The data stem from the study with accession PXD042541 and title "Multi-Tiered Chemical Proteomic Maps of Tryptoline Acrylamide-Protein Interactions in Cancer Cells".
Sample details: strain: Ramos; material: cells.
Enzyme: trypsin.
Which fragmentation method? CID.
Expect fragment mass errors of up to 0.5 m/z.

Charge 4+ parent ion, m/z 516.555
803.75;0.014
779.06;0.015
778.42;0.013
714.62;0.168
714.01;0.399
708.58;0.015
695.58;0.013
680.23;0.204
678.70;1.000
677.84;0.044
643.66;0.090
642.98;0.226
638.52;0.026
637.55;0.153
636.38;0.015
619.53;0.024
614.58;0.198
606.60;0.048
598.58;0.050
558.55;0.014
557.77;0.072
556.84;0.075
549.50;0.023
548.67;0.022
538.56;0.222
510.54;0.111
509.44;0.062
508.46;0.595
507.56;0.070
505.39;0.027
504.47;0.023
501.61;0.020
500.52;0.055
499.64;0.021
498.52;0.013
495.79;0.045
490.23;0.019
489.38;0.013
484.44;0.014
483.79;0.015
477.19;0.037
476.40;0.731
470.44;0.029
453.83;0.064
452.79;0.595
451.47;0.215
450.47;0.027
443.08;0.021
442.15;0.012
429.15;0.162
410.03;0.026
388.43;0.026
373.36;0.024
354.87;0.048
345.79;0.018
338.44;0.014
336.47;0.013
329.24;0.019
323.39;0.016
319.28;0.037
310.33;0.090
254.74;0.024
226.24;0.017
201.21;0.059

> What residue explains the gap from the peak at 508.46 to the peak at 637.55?
They sit 129.09 apart, and that matches glutamate (E) (residue mass 129.04).

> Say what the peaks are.
451.47 -> y1; 508.46 -> y2; 637.55 -> y3; 606.60 -> y9²⁺; 614.58 -> b5²⁺; 642.98 -> b6²⁺; 678.70 -> b7²⁺; 714.01 -> b8²⁺; 619.53 -> y3-H2O; 509.44 -> y2+i; 638.52 -> y3+i

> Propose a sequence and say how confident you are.
[+304.2071]-K[+304.2071]DDFLGAAEGK[+304.2071] (0.99)

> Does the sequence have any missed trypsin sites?
No cut occurred after K1, so the count is 1.